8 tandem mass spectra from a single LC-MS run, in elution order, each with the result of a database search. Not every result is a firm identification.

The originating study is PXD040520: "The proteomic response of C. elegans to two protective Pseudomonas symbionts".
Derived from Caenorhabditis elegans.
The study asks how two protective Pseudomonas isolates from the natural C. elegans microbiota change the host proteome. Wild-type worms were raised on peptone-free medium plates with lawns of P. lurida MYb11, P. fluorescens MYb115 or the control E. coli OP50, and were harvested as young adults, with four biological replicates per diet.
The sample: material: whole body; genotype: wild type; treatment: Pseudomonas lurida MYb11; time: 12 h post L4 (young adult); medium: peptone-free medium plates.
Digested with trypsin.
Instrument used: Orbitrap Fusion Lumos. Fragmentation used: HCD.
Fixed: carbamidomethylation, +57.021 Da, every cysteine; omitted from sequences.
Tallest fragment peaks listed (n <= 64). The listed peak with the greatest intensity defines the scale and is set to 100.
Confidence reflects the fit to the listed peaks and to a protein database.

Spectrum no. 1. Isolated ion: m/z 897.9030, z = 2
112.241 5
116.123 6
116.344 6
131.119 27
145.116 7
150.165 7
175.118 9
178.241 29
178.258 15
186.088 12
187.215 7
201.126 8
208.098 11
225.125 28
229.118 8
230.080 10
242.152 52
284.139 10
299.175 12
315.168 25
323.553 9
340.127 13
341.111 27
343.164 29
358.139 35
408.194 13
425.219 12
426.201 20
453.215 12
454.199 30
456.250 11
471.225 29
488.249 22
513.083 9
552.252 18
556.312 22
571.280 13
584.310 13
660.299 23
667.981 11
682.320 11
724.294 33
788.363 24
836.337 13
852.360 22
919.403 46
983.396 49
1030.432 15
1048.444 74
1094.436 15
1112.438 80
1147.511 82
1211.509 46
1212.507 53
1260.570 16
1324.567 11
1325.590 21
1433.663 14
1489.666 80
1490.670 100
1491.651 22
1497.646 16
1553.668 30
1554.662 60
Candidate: IQGGDIVEMQGDEM[+15.9949]TR
Estimated probability: 0.99
Next best: none found
Fragment ions: 175.12 y1; 225.13 b2-17; 230.08 internal GGD; 242.15 b2; 299.18 b3; 343.16 internal GGDI; 358.14 internal QGGD; 453.22 b5-18; 454.20 b5-17; 471.23 b5; 488.25 y4-64; 552.25 y4; 556.31 a6; 584.31 b6; 660.30 y6-64; 724.29 y6; 788.36 y7-64; 852.36 y7; 919.40 y8-64; 983.40 y8; 1048.44 y9-64; 1094.44 y9-18; 1112.44 y9; 1147.51 y10-64; 1211.51 y10; 1212.51 y10 13C; 1324.57 y11; 1489.67 y14-64; 1490.67 y14-64 13C; 1553.67 y14

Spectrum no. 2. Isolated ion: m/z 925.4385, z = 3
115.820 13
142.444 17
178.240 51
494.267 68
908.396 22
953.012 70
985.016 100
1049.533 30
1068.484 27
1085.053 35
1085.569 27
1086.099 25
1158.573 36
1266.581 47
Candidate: AGNSEM[+15.9949]AEPIAIRPTSETVM[+15.9949]YPSYK
Estimated probability: 0.90
Next best: none found
Fragment ions: 494.27 y4; 953.01 y17-64(2+); 985.02 y17(2+); 1049.53 y18(2+); 1085.05 y19(2+); 1158.57 y20(2+)

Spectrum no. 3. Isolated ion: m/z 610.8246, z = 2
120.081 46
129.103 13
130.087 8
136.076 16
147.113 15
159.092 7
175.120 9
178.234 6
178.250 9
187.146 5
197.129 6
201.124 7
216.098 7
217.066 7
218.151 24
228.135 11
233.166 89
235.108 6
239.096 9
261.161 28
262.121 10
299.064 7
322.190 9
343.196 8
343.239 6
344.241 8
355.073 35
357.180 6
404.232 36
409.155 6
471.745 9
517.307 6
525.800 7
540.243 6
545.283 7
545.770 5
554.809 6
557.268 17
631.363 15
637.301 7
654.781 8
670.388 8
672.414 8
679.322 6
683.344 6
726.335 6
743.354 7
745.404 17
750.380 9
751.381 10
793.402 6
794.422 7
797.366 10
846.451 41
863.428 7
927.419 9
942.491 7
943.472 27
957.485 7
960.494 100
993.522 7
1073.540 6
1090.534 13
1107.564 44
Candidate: IFNTNNLWAK
Estimated probability: 0.99
Next best: none found
Fragment ions: 120.08 F immonium; 129.10 y1-18; 130.09 y1-17; 147.11 y1; 159.09 W immonium; 201.12 y2-17; 216.10 internal NT; 218.15 y2; 228.14 internal NL; 233.17 a2; 261.16 b2; 262.12 internal FN; 404.23 y3; 471.75 y8-18(2+); 545.28 y9-18(2+); 545.77 y9-17(2+); 631.36 y5; 745.40 y6; 846.45 y7; 942.49 y8-18; 943.47 y8-17; 960.49 y8; 1090.53 y9-17; 1107.56 y9

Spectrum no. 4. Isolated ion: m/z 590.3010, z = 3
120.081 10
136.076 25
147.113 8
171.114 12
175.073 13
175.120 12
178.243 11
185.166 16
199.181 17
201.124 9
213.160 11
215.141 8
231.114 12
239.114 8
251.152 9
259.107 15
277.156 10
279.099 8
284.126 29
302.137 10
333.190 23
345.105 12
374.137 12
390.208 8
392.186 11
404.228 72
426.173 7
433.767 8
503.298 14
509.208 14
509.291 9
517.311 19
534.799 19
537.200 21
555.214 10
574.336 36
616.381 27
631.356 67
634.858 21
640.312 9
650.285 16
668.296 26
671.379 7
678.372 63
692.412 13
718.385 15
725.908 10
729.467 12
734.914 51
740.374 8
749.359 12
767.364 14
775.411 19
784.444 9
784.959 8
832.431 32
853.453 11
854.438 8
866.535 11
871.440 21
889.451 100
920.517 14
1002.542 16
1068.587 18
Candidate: EFDYLVIGGGSGGIASAR
Estimated probability: 0.99
Next best: none found
Fragment ions: 120.08 F immonium; 136.08 Y immonium; 171.11 internal IG; 175.12 y1; 185.17 internal LV-28; 213.16 internal LV; 259.11 b2-18; 277.16 internal YL; 279.10 internal DY; 333.19 y3; 374.14 b3-18; 392.19 internal DYL; 404.23 y4; 517.31 y5; 537.20 b4-18; 555.21 b4; 574.34 y6; 631.36 y7; 650.29 b5-18; 668.30 b5; 718.39 y8; 749.36 b6-18; 767.36 b6; 775.41 y9; 832.43 y10; 871.44 y11-18; 889.45 y11; 1002.54 y12
Probable co-eluting peptide: DSVISSISDHILIQSR [z=3] - 302.14 b3; 390.21 y3; 503.30 y4; 616.38 y5; 729.47 y6; 1068.59 y9

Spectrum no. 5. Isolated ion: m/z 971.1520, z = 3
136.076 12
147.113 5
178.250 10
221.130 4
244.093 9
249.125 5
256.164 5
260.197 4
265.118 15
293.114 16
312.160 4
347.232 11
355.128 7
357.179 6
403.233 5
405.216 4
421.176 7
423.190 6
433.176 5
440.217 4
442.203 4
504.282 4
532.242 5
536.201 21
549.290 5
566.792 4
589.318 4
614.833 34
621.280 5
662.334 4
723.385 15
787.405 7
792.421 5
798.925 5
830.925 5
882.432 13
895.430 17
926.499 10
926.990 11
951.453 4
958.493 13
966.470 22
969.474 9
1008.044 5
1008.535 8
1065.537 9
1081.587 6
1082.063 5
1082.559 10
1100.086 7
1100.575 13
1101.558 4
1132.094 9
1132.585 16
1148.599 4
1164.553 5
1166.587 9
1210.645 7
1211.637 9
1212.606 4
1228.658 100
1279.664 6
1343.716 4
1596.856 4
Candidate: YEQDITFVGVVGM[+15.9949]LDPPRTEVSDSIK
Estimated probability: 0.90
Next best: none found
Fragment ions: 136.08 Y immonium; 147.11 y1; 221.13 internal TF-28; 244.09 internal QD; 249.13 internal TF; 256.16 internal VGV; 260.20 y2; 265.12 a2; 293.11 b2; 347.23 y3; 357.18 internal QDI; 403.23 internal FVGV; 405.22 internal TFVG; 421.18 b3; 433.18 internal GM[+15.9949]LD; 536.20 b4; 549.29 y5; 614.83 y11(2+); 830.93 y15(2+); 926.50 y18-64(2+); 958.49 y18(2+); 1008.04 y19(2+); 1100.09 y21-64(2+); 1132.09 y21(2+); 1210.65 y11-18; 1211.64 y11-17; 1228.66 y11

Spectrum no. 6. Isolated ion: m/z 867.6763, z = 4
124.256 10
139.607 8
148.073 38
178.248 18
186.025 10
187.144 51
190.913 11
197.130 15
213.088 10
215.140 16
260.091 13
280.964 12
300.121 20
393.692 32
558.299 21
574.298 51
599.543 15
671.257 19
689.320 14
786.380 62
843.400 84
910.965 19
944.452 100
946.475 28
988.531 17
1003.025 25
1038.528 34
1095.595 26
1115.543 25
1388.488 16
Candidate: TLDDDEPVVFDIVEGLKGPEAANVTGPDGENVR
Estimated probability: 0.60
Next best: none found
Fragment ions: 187.14 a2; 197.13 b2-18; 213.09 internal PD; 215.14 b2; 393.69 y7(2+); 558.30 internal PVVFD; 574.30 y5; 671.26 b6-18; 689.32 y6; 786.38 y7; 843.40 y8; 944.45 y9

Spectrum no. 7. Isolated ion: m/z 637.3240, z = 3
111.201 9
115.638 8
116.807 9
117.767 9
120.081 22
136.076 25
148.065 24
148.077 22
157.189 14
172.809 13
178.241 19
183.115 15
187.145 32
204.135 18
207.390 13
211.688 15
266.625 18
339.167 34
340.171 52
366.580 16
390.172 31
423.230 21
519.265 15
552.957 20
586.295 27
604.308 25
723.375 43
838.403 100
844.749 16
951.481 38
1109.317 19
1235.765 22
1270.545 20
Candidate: TLM[+15.9949]ELLNQLDGFDSLGK
Estimated probability: 0.90
Next best: none found
Fragment ions: 120.08 F immonium; 187.15 a2; 204.14 y2; 390.17 internal LM[+15.9949]E; 586.30 b5-18; 604.31 b5; 723.38 y7; 838.40 y8; 951.48 y9

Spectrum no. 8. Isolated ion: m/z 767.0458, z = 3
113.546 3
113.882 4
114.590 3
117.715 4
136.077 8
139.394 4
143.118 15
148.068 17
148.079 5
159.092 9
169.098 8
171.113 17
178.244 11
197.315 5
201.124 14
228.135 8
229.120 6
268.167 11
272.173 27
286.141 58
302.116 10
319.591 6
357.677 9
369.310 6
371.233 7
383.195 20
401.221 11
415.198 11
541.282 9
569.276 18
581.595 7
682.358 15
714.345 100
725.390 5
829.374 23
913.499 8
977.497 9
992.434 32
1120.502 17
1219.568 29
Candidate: GLDIPAVDWIVQYDPTDEPR
Estimated probability: 0.90
Next best: none found
Fragment ions: 136.08 Y immonium; 143.12 a2; 159.09 W immonium; 169.10 internal PA; 171.11 b2; 201.12 internal LD-28; 228.14 internal VQ; 229.12 internal LD; 268.17 internal PAV; 272.17 y2; 286.14 b3; 302.12 internal DW; 357.68 y6(2+); 383.20 internal PAVD; 401.22 y3; 415.20 internal DWI; 569.28 internal PAVDW; 682.36 internal PAVDWI; 714.35 y6; 829.37 y7; 992.43 y8; 1120.50 y9; 1219.57 y10